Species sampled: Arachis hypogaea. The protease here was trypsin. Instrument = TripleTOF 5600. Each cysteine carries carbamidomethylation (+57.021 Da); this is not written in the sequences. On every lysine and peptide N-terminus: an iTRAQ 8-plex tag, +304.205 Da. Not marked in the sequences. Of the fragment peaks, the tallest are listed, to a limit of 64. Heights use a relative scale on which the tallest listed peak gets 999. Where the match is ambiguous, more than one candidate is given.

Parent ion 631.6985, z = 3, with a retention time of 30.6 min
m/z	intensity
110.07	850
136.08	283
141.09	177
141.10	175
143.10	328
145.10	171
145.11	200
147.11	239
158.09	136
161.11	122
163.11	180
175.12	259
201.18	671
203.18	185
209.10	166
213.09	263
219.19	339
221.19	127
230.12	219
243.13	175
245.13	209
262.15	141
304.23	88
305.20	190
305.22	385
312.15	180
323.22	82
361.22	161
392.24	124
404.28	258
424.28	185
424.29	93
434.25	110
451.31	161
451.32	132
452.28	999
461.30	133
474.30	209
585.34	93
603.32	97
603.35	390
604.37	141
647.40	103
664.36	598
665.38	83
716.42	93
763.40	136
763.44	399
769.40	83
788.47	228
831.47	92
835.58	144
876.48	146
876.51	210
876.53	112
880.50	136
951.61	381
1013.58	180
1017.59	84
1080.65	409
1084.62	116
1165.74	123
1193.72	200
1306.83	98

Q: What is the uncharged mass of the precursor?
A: 1892.074 Da, obtained as 3 × (m/z − 1.00728).

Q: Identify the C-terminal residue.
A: It is asparagine (N).

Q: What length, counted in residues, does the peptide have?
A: A total of 11 residues.

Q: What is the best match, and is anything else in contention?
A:
* FPDVIHAFKPN [high, 99%]

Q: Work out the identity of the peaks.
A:
m/z 110.07: Imm-H
m/z 213.09: y_2-NH3
m/z 230.12: y_2
m/z 305.22: intact tag
m/z 312.15: int(PDV)
m/z 424.29: a_1
m/z 452.28: b_1
m/z 664.36: b_3
m/z 763.44: b_4
m/z 788.47: int(HAFK)
m/z 876.51: b_5
m/z 1013.58: b_6
m/z 1017.59: y_6
m/z 1084.62: b_7

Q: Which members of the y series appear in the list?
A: y2 and y6.

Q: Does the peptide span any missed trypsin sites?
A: The peptide contains none.

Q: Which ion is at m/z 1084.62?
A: Ion: b_7. m/z: 1084.62. Corresponds to the first 7 residues (FPDVIHA), charge 1+.

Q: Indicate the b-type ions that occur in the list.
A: b1, b3, b4, b5, b6 and b7.